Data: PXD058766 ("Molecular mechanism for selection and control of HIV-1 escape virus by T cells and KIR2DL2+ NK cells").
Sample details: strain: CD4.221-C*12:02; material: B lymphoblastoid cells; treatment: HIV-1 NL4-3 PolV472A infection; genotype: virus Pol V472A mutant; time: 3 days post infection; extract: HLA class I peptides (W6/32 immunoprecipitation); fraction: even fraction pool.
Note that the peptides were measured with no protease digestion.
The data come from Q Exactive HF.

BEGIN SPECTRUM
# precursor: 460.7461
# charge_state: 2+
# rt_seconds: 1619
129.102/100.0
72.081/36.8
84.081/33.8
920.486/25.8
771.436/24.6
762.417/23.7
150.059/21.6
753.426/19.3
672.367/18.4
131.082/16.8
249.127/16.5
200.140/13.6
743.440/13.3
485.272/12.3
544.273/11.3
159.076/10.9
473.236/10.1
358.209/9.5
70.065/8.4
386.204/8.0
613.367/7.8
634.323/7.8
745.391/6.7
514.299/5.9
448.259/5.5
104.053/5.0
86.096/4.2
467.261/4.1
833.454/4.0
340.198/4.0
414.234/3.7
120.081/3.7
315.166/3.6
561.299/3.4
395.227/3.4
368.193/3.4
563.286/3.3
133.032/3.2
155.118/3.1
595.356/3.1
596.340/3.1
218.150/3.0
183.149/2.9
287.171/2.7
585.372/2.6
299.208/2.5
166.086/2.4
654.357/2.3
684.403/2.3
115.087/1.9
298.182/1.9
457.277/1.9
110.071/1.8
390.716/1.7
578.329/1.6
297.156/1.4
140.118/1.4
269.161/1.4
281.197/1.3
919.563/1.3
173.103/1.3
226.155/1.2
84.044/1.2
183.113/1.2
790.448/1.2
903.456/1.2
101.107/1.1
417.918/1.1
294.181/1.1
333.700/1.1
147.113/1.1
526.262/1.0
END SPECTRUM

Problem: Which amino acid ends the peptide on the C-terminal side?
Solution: Methionine, i.e. M.

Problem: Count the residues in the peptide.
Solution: 9 amino acid residues.

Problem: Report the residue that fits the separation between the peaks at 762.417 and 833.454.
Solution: The gap comes to 71.037. The residue that fits is alanine (A), residue mass 71.037.

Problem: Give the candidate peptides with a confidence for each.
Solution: SAKADAKVM, very strong, 99%

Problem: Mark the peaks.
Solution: [(72.081, "imm V"), (84.081, "imm K-NH3"), (101.107, "imm K"), (104.053, "imm M"), (131.082, "a2"), (150.059, "y1"), (159.076, "b2"), (200.140, "int AK"), (249.127, "y2"), (269.161, "b3-H2O"), (287.171, "b3"), (299.208, "int AKV"), (315.166, "int KAD"), (340.198, "b4-H2O"), (358.209, "b4"), (386.204, "int AKAD"), (414.234, "int DAKV"), (448.259, "y4"), (473.236, "b5"), (526.262, "b6-H2O"), (544.273, "b6"), (563.286, "y5"), (634.323, "y6"), (654.357, "b7-H2O"), (672.367, "b7"), (743.440, "a8"), (745.391, "y7-NH3"), (753.426, "b8-H2O"), (762.417, "y7"), (771.436, "b8"), (833.454, "y8"), (920.486, "prec")]

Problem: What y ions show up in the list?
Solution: y1, y2, y4, y5, y6, y7 and y8.

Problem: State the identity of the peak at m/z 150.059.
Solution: You are looking at y1 at m/z 150.059, which corresponds to the last residue (M), charge 1+.

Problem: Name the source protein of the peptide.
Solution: DNA topoisomerase 1 (TOP1, P11387, Homo sapiens), residues 667 to 675.

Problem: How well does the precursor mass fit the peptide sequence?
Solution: Compared with the calculated m/z (460.7471), the error amounts to -2.2 ppm.